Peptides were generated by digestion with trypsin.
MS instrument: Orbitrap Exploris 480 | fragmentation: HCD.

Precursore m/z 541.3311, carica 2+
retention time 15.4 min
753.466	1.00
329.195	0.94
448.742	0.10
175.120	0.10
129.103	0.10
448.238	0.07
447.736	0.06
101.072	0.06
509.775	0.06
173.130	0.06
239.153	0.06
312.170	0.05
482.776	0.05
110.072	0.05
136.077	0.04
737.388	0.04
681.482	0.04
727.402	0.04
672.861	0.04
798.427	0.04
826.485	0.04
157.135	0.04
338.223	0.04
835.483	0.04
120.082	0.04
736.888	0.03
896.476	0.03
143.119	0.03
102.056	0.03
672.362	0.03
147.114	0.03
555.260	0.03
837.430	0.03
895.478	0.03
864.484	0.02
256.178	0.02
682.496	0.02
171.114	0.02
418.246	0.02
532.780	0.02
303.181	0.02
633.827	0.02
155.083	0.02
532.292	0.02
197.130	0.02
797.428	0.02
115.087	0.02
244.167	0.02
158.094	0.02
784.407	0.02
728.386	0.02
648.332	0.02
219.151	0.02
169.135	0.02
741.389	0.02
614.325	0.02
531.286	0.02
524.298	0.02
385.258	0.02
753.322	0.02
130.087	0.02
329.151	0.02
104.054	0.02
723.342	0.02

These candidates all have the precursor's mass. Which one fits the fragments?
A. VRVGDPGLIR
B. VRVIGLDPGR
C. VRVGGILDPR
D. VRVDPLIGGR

Candidate B. b and y ions that find a matching peak: 4 for A, 6 for B, 4 for C and 4 for D.

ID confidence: 99%
What each peak is: int. IG-CO 143.119 | int. PG 155.083 | y1-NH3 158.094 | int. IG 171.114 | y1 175.120 | b2-NH3 239.153 | b2 256.178 | y3-NH3 312.170 | y3 329.195 | b3-NH3 338.223 | y6 614.325 | b7 753.466 | y8 826.485